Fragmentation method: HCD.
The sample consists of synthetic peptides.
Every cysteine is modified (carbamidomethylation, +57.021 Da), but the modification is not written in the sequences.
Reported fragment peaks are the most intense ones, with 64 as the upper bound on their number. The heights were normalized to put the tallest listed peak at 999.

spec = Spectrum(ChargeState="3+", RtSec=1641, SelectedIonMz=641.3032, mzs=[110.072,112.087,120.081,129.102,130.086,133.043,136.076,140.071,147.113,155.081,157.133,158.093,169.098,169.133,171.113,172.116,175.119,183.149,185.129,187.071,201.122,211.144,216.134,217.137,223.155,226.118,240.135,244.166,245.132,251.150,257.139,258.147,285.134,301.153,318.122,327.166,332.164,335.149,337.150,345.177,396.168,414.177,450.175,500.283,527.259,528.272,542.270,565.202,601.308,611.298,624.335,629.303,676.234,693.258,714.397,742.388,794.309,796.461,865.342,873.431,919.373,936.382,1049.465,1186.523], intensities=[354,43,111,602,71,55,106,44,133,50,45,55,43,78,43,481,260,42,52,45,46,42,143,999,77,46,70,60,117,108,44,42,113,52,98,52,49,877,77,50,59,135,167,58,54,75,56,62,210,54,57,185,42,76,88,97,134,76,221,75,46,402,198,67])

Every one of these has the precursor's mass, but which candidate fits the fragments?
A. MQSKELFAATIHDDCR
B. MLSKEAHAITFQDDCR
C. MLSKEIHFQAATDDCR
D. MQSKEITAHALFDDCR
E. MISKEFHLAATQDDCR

E.

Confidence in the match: confident
Peak annotations:
- 110.072: imm. H
- 112.087: imm. R-NH3
- 120.081: imm. F
- 133.043: imm. C(cam)
- 157.133: internal LA-CO
- 158.093: y1-NH3
- 175.119: y1
- 185.129: internal LA
- 201.122: internal IS
- 216.134: internal SK
- 217.137: a2
- 223.155: internal HL-CO
- 240.135: internal KE-H2O
- 245.132: b2
- 251.150: internal HL
- 257.139: internal FH-CO
- 258.147: internal KE
- 285.134: internal FH
- 318.122: y2-NH3
- 327.166: internal SKE-H2O
- 332.164: b3
- 335.149: y2
- 345.177: internal SKE
- 396.168: internal EFH-H2O
- 414.177: internal EFH
- 450.175: y3
- 527.259: internal EFHL
- 542.270: internal KEFH
- 565.202: y4
- 676.234: y5-NH3
- 693.258: y5
- 794.309: y6
- 865.342: y7
- 873.431: b7
- 936.382: y8
- 1049.465: y9
- 1186.523: y10